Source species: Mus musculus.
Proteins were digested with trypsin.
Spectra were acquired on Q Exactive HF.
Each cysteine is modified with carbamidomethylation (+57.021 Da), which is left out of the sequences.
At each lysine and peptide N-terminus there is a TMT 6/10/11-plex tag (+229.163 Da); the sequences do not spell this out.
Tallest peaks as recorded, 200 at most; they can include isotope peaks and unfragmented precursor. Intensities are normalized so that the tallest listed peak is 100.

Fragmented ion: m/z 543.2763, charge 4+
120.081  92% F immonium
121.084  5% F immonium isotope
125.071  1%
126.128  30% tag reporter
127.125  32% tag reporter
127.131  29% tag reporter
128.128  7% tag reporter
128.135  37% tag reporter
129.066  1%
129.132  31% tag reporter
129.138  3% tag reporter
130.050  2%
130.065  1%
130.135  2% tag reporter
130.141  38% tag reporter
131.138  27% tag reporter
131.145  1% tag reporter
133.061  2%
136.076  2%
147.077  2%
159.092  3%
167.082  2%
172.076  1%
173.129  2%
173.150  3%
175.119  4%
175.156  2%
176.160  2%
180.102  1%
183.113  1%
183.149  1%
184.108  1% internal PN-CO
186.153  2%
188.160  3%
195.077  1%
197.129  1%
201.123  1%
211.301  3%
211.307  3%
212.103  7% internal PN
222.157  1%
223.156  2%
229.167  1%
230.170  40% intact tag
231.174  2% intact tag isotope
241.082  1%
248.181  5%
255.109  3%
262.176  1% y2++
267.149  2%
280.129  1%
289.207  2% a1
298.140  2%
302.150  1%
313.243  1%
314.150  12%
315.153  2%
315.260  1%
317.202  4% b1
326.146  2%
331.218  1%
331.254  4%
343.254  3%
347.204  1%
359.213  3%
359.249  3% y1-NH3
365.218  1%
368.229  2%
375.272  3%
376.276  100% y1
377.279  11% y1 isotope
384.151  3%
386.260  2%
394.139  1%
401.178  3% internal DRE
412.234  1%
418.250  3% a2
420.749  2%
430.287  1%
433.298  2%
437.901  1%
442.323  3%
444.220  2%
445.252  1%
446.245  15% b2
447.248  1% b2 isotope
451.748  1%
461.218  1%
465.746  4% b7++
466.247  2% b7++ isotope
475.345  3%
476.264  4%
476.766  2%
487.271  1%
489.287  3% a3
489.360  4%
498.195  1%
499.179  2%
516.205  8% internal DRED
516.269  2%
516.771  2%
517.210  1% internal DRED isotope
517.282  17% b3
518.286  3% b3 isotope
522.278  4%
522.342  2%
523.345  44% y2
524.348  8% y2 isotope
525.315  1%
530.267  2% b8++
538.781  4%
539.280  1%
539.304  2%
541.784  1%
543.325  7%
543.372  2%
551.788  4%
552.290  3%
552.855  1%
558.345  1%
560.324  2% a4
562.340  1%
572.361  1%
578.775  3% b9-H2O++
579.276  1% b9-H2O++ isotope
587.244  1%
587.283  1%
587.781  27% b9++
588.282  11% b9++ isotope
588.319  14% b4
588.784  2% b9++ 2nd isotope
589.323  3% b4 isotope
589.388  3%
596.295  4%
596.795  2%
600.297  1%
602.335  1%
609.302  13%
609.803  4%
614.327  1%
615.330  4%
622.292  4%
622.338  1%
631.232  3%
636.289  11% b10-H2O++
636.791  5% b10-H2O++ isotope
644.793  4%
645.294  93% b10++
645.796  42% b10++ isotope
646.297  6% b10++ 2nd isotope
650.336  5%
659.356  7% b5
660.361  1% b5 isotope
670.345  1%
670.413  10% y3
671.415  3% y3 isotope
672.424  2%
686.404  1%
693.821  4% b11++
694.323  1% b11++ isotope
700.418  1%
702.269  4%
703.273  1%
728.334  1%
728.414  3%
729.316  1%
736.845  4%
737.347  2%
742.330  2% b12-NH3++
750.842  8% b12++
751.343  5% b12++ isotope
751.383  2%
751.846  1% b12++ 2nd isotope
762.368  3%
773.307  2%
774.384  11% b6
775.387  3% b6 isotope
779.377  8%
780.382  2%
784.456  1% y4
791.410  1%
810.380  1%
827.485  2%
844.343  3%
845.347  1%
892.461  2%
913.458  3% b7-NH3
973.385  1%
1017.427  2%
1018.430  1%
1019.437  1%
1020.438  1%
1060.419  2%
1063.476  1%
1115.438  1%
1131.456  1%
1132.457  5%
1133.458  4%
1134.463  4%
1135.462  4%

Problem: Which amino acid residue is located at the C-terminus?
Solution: Lysine, symbol K.

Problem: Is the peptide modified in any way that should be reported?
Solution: Modifications to report: none.

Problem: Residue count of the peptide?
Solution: 15 residues long.

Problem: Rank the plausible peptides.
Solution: SEAAADREDDPNFFK - confident

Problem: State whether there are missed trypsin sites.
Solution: The missed-cleavage count is 1, with no cut after R7.

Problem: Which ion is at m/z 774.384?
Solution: You are looking at b6 at m/z 774.384, which corresponds to the first 6 residues (SEAAAD), charge 1+.

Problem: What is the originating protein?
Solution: Glutamate dehydrogenase 1, mitochondrial (Glud1, P26443), residues 54 to 68.